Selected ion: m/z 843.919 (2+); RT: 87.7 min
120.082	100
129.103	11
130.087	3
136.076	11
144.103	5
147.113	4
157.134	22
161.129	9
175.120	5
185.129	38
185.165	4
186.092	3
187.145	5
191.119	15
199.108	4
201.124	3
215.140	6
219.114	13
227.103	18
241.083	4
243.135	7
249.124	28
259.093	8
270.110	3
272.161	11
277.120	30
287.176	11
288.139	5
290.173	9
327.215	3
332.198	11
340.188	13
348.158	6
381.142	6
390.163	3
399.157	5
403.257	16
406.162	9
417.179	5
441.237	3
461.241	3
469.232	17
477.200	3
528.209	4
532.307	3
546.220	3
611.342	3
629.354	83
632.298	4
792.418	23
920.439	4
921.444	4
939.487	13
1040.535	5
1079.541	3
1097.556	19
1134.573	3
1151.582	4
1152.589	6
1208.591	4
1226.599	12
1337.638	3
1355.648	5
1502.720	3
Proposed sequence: IAFEEGTFYPELE(+14.02)K [90%]
Modified residues: methylation on E13; Molecular formula: C80H115N15O25; Theoretical neutral mass: 1685.8189 Da; Backbone bonds with an ion: 11 of 13; Source protein: Hemerythrin-like domain-containing protein (KsCSTR_33310, Q1Q4G9); Residues: 116-129; Observed mass: 1685.823 Da; Order taken from the database: I1-A2, P10-E11
Ion assignments:
120.082	100 (imm F)
129.103	11 (y(1)-H2O)
130.087	3 (y(1)-NH3)
136.076	11 (imm Y)
144.103	5 (?)
147.113	4 (y(1))
157.134	22 (a(2))
161.129	9 (?)
175.120	5 (?)
185.129	38 (b(2))
185.165	4 (?)
186.092	3 (?)
187.145	5 (?)
191.119	15 (internal AF-CO)
199.108	4 (internal PE-CO)
201.124	3 (?)
215.140	6 (internal EL-CO)
219.114	13 (internal AF)
227.103	18 (internal PE)
241.083	4 (internal EE-H2O)
243.135	7 (internal EL)
249.124	28 (internal TF)
259.093	8 (internal EE)
270.110	3 (?)
272.161	11 (y(2)-H2O)
277.120	30 (internal FE)
287.176	11 (?)
288.139	5 (?)
290.173	9 (y(2))
327.215	3 (?)
332.198	11 (b(3))
340.188	13 (internal PEL)
348.158	6 (internal AFE)
381.142	6 (?)
390.163	3 (?)
399.157	5 (?)
403.257	16 (y(3))
406.162	9 (internal FEE)
417.179	5 (?)
441.237	3 (?)
461.241	3 (b(4))
469.232	17 (?)
477.200	3 (internal AFEE)
528.209	4 (?)
532.307	3 (?)
546.220	3 (?)
611.342	3 (y(5)-H2O)
629.354	83 (y(5))
632.298	4 (?)
792.418	23 (y(6))
920.439	4 (?)
921.444	4 (?)
939.487	13 (y(7))
1040.535	5 (y(8))
1079.541	3 (y(9)-H2O)
1097.556	19 (y(9))
1134.573	3 (?)
1151.582	4 (?)
1152.589	6 (?)
1208.591	4 (y(10)-H2O)
1226.599	12 (y(10))
1337.638	3 (y(11)-H2O)
1355.648	5 (y(11))
1502.720	3 (y(12))

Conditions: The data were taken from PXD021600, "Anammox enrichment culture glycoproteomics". Species in the dataset: Candidatus Kuenenia stuttgartensis and Candidatus Brocadia sapporoensis. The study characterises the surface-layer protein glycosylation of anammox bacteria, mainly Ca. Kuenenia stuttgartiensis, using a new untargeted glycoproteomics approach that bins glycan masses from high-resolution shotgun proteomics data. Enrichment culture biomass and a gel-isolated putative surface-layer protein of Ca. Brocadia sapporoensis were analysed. Experimental condition: material: enrichment culture biomass. Protease: trypsin. Which instrument and fragmentation? Q Exactive and HCD.